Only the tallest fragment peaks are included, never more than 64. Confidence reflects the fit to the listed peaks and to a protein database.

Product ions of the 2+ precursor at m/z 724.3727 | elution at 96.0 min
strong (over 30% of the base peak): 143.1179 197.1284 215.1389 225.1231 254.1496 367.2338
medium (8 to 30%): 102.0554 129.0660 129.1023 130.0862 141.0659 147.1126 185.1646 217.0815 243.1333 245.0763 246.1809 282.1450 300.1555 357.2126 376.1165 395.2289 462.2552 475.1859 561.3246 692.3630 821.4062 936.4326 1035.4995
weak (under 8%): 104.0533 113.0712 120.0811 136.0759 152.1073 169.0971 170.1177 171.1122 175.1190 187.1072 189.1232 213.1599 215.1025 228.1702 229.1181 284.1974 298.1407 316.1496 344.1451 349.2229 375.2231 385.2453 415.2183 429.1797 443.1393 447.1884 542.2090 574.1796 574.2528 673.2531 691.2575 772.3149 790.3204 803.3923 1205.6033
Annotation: 147.1126 y1, 246.1809 y2, 375.2231 y3, 462.2552 y4, 561.3246 y5, 692.3630 y6, 821.4062 y7, 936.4326 y8, 1035.4995 y9, 1205.6033 y11, 243.1333 b2, 300.1555 b3, 129.1023 y1-H2O, 130.0862 y1-NH3, 228.1702 y2-H2O, 357.2126 y3-H2O, 803.3923 y7-H2O, 225.1231 b2-H2O, 282.1450 b3-H2O, 395.2289 b4-H2O, 102.0554 a1, 215.1389 a2, 143.1179 int LG-CO, 169.0971 int VS-H2O, 171.1122 int LG, 185.1646 int IV-CO, 187.1072 int VS, 213.1599 int IV, 215.1025 int VD, 217.0815 int SE, 229.1181 int EV, 245.0763 int DE, 284.1974 int LGI, 298.1407 int VSE-H2O, 316.1496 int VSE, 344.1451 int VDE, 376.1165 int DEM, 415.2183 int VSEV, 447.1884 int EMVS, 475.1859 int VDEM, 104.0533 imm. M
Candidates, best first:
1. ELGIVDEMVSEVK - 99%
Mods: none; Chemical formula: C62H106N14O23S; Matched intensity: 74%; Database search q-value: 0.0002; Source protein: Acetyl-coenzyme A carboxylase carboxyl transferase subunit alpha (accA, A0A0B6ARL6); Location: 256-268; Taxon: Priestia megaterium

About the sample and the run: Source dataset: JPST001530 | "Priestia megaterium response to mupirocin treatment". The sample originates from Priestia megaterium NBRC 15308 = ATCC 14581. Experimental condition: strain: NBRC 15308 (ATCC 14581). Enzyme: trypsin. The mass spectrometer used for acquisition was Q Exactive.